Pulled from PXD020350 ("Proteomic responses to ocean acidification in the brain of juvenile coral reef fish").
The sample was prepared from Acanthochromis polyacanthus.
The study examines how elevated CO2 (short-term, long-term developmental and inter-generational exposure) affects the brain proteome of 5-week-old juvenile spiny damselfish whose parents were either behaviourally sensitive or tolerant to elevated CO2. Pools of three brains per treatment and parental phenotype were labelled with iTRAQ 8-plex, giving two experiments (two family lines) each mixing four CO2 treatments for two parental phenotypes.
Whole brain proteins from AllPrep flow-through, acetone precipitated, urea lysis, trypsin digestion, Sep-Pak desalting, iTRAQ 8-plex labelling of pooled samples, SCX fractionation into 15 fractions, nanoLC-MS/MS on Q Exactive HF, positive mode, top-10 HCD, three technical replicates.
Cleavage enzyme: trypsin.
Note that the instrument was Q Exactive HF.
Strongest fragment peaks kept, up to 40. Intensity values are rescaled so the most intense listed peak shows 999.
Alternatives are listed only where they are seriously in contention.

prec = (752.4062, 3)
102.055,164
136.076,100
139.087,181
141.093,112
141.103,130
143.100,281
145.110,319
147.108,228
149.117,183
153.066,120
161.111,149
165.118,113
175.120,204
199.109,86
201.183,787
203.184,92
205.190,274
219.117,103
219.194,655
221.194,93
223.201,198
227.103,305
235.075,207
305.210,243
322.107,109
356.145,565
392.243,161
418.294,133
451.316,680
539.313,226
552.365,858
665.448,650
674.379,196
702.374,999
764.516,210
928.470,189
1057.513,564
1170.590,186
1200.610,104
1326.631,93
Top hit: (itraq8)-SFYPEEISSM(ox)VLTK(itraq8) 99%
Modified residues: an iTRAQ 8-plex tag on the N-terminus, oxidation on M10 and an iTRAQ 8-plex tag on K14; Molecular formula: C88[13C]14H163N21[15N]2O31S; Calculated monoisotopic mass: 2254.2016 Da; Precursor mass error: -2.2 ppm; Intensity explained: 60%; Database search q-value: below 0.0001; Protein: Heat shock protein 8 (A0A3Q1G0U8); Protein positions: 113-126; Organism: Acanthochromis polyacanthus; Precursor neutral mass: 2254.197 Da; Residues the ladder does not order: P4-E5, S8-M10
Peak identities: 451.316 (y1+); 552.365 (y2+); 665.448 (y3+); 764.516 (y4+); 392.243 (b1+); 539.313 (b2+); 702.374 (b3+); 928.470 (b5+); 1057.513 (b6+); 1170.590 (b7+); 674.379 (a3+); 199.109 (internal PE-CO); 227.103 (internal PE); 235.075 (internal SM(ox)); 322.107 (internal SSM(ox)); 356.145 (internal PEE); 102.055 (immonium E); 136.076 (immonium Y); 305.210 (tag ion)